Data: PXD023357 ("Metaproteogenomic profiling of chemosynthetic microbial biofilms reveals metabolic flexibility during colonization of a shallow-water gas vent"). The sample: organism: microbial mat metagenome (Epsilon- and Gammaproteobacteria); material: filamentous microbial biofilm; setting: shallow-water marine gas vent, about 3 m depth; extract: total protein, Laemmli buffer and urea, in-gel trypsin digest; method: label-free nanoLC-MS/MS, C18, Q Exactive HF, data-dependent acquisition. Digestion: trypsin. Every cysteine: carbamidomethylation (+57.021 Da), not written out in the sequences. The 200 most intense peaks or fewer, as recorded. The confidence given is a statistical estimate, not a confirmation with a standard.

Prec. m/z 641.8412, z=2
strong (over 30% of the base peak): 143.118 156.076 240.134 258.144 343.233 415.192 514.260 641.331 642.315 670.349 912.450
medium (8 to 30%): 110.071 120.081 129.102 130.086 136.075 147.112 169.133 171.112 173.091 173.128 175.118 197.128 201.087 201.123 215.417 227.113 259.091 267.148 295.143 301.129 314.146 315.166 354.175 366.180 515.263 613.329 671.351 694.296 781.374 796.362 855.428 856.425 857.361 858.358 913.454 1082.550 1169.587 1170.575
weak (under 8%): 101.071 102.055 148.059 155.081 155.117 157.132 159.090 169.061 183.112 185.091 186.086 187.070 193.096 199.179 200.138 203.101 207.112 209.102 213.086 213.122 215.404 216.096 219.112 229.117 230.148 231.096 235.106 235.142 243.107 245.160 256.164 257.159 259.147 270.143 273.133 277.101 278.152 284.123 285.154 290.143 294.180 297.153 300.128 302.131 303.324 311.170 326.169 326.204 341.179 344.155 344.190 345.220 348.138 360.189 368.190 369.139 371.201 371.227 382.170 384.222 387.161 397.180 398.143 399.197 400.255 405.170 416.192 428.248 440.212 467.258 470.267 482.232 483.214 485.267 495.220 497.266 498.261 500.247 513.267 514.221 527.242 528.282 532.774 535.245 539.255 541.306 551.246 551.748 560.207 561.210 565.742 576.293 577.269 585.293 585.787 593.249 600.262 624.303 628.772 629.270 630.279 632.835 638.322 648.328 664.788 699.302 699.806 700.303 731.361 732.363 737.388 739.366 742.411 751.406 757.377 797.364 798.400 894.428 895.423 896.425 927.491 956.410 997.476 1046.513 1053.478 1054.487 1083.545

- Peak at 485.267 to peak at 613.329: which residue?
  The gap comes to 128.062. The residue that fits is glutamine (Q), residue mass 128.059.

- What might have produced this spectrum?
  ISGLGGQGVVTSAH
Estimated probability: 0.99
Next best: n/a

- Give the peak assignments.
  Q immonium: 101.071
H immonium: 110.071
internal GL-28: 143.118
y1: 156.076
internal GL: 171.112
a2: 173.128
b2-18: 183.112
internal GQ: 186.086
b2: 201.123
y2-18: 209.102
y2: 227.113
a3: 230.148
b3-18: 240.134
internal GGQ: 243.107
internal GVV: 256.164
b3: 258.144
b3 iso1: 259.147
internal QGV: 285.154
internal GGQG: 300.128
y3: 314.146
internal SGLG: 315.166
a4: 343.233
b4: 371.227
internal QGVV: 384.222
y4-18: 397.180
a5: 400.255
y4: 415.192
y4 iso1: 416.192
b5: 428.248
b6-18: 467.258
b6: 485.267
y11^2: 513.267
y5: 514.260
y5 iso1: 515.263
y12-18^2: 532.774
y13-18^2: 576.293
y13^2: 585.293
b7: 613.329
parent-18^2: 632.835
b8: 670.349
b8 iso1: 671.351
b9-18: 751.406
y8-17: 781.374
y8: 798.400
y9: 855.428
y9 iso1: 856.425
y10: 912.450
y10 iso1: 913.454
y12: 1082.550
y12 iso1: 1083.545
y13: 1169.587

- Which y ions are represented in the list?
  y1, y2, y3, y4, y5, y8, y9, y10, y11, y12 and y13.

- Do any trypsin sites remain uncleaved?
  Count: 0.

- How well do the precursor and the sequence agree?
  Taking 641.8411 as the calculated m/z, the error equals +0.1 ppm.

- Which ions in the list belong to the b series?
  b2, b3, b4, b5, b6, b7 and b8.